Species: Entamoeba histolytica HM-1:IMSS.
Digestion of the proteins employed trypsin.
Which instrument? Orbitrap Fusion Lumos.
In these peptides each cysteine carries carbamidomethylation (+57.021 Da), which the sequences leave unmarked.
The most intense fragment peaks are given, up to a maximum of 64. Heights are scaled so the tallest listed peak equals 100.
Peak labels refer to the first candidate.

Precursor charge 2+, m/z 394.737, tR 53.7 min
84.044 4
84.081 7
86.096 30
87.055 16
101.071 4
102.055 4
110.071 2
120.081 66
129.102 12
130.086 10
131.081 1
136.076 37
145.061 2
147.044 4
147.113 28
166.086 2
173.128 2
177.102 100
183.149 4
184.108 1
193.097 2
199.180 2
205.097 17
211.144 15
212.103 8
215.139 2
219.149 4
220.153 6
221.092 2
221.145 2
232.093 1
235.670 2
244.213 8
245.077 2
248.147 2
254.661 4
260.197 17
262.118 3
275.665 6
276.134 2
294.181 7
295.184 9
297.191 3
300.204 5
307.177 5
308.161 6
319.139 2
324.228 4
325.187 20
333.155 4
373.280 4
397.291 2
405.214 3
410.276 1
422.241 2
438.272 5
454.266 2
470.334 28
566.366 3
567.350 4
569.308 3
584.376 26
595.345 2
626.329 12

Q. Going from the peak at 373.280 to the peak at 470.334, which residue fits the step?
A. A difference of 97.054 is observed; it matches proline (P), residue mass 97.053.

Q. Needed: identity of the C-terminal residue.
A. K = lysine.

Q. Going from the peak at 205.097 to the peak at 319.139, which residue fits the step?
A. The gap comes to 114.042. The residue that fits is asparagine (N), residue mass 114.043.

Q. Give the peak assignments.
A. 177.10 is a2 | 120.08 is imm F | 86.10 is imm L/I | 470.33 is y4 | 147.11 is y1 | 584.38 is y5 | 325.19 is internal-NPL | 205.10 is b2 | 260.20 is y2 | 87.06 is imm N | 211.14 is internal-PL | 129.10 is y1-18 | 130.09 is y1-17 | 212.10 is internal-NP | 84.08 is imm K-17 | 438.27 is internal-NPLI | 567.35 is y5-17 | 183.15 is internal-PL-28 | 373.28 is y3 | 324.23 is internal-PLI | 262.12 is internal-FN | 319.14 is b3 | 235.67 is y4^2+ | 184.11 is internal-NP-28

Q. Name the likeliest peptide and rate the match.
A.
1. GFNPLIK, 99%

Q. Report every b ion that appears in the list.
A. b2 and b3.

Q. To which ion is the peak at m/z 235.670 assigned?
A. Ion y4^2+ is the peak at m/z 235.670: the last 4 residues (PLIK), charge 2+.

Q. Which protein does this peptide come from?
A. Ras guanine nucleotide exchange factor, putative (EHI_143100, C4MAJ3), residues 476 to 482.

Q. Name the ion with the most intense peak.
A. m/z 177.102 represents a2, namely the first 2 residues (GF), charge 1+, minus CO.